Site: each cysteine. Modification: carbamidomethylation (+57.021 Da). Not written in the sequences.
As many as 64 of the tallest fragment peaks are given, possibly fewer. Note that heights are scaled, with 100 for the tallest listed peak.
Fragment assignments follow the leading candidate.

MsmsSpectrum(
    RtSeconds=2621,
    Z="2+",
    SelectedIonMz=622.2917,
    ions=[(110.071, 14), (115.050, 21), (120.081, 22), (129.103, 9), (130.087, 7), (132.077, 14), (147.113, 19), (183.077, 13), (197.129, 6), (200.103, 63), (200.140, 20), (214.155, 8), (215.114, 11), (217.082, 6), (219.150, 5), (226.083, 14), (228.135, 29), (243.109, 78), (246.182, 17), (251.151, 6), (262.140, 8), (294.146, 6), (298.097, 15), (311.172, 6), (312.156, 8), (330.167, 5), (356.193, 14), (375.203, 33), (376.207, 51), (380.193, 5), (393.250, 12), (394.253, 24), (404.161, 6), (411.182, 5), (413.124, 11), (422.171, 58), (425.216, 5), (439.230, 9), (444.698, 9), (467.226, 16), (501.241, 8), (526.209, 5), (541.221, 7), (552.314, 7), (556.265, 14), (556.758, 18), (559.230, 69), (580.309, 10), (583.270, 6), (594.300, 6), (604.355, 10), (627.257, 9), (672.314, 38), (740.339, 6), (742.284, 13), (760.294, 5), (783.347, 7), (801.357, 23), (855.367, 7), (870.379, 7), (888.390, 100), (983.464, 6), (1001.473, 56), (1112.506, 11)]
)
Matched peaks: y1 +K (147.113), y2 +D (262.140), y3 +C (422.171), y4 +H (559.230), y5 +L (672.314), y6 +E (801.357), y7 +S (888.390), y7++ (444.698), y8 +L (1001.473), y8++ (501.241), b1 +(carb)-A (115.050), b2 +Q (243.109), b3 +L (356.193), y1-H2O (129.103), y1-NH3 (130.087), y3-H2O (404.161), y4-H2O (541.221), y6-H2O (783.347), y7-H2O (870.379), y8-H2O (983.464), y9-NH3 (1112.506), y9-H2O++ (556.265), y9-NH3++ (556.758), b2-NH3 (226.083), b4-H2O (425.216), a2 (215.114), internal SE (217.082), internal LH (251.151), internal HC (298.097), internal LSE-H2O (312.156), internal LSE (330.167), internal ELH (380.193), internal LHC (411.182), internal HCD (413.124), internal SELH (467.226), internal LHCD (526.209), imm(H) (110.071)
Best match: (carb)-AQLSELHCDK
Confidence in the match: firm, 99%
Modified residues: carbamylation on the N-terminus; Theoretical neutral mass: 1242.5663 Da; Mass error: +2.1 ppm; Matched intensity: 63%; Bonds covered: 9 of 9; Precursor neutral mass: 1242.569 Da; Order not shown by the fragments: none

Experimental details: Sampled organism(s): Homo sapiens. Recorded for this sample: clinical group: histologically normal; time: fetal; material: placenta; extract: basic reversed-phase peptide fractionation; method: basic reversed-phase fractionation, LTQ Orbitrap Elite; fraction: 09. Tandem mass spectra were obtained by HCD.